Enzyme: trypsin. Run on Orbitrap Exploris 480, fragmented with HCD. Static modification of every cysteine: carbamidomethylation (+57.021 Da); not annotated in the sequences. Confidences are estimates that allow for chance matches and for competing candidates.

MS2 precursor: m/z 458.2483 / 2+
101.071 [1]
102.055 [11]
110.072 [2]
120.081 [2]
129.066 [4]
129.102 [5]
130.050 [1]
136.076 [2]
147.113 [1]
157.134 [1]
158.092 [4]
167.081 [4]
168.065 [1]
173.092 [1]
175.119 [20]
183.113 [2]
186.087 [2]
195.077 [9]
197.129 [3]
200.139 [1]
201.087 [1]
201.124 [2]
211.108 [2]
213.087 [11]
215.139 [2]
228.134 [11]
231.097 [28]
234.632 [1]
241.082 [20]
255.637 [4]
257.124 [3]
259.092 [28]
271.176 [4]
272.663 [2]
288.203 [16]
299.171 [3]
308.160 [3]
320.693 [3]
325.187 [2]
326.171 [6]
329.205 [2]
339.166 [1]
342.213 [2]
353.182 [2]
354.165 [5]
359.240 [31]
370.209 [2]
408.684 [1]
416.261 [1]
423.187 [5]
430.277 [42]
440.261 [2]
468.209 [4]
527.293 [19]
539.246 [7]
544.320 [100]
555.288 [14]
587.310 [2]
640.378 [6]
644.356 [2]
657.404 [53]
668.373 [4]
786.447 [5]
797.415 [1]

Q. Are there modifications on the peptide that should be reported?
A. None to report.

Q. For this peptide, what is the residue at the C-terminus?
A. Arginine, R.

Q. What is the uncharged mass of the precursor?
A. Neutral mass = 2 × (m/z − 1.00728) = 914.482 Da.

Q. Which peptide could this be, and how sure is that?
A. EEINAALR
Confidence: near certain
Runners-up: none in contention

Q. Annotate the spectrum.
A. 102.055 [a1] | 158.092 [y1-NH3] | 175.119 [y1] | 186.087 [internal NA] | 200.139 [internal IN-CO] | 228.134 [internal IN] | 231.097 [a2] | 241.082 [b2-H2O] | 257.124 [internal NAA] | 259.092 [b2] | 271.176 [y2-NH3] | 272.663 [y5^2] | 288.203 [y2] | 299.171 [internal INA] | 320.693 [y6-NH3^2] | 329.205 [y6^2] | 342.213 [y3-NH3] | 354.165 [b3-H2O] | 359.240 [y3] | 370.209 [internal INAA] | 430.277 [y4] | 468.209 [b4-H2O] | 527.293 [y5-NH3] | 539.246 [b5-H2O] | 544.320 [y5] | 640.378 [y6-NH3] | 657.404 [y6] | 786.447 [y7]

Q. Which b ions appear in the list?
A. b2.

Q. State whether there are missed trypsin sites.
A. No missed cleavages.